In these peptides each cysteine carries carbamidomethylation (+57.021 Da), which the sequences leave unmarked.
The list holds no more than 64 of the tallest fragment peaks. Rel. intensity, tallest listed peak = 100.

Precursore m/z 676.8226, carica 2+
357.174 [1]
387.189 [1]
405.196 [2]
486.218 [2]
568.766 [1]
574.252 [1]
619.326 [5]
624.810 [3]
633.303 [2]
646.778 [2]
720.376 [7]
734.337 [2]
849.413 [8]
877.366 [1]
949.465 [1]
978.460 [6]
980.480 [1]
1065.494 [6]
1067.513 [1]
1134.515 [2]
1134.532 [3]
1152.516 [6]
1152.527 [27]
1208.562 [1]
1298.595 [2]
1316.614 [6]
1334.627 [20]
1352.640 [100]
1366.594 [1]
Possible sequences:
* SLSSEETK(+86.04)EEK: highly likely
Modifications: hydroxyisobutyrylation on K8
Explained intensity: 76%
From protein: Steroid receptor RNA activator 1 (Sra1, Q80VJ2)
Residues: 193-203
Stretches of unproven order: E9-K11
Marked peaks: 1352.64 = prec, 1152.53 = y_9, 849.41 = y_6, 720.38 = y_5, 1065.49 = y_8, 978.46 = y_7, 619.33 = y_4, 1134.52 = y_9-18, 405.20 = y_3, 486.22 = b_5-18, 633.30 = y_10(2+), 387.19 = y_3-18, 357.17 = b_4-18

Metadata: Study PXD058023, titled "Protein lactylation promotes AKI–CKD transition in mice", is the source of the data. Species of origin: Mus musculus. Sample details: material: kidney. The digesting enzyme was trypsin. The instrument used was timsTOF Pro. The peak lists were processed by MaxQuant, which moves fragments of known charge to their 1+ m/z.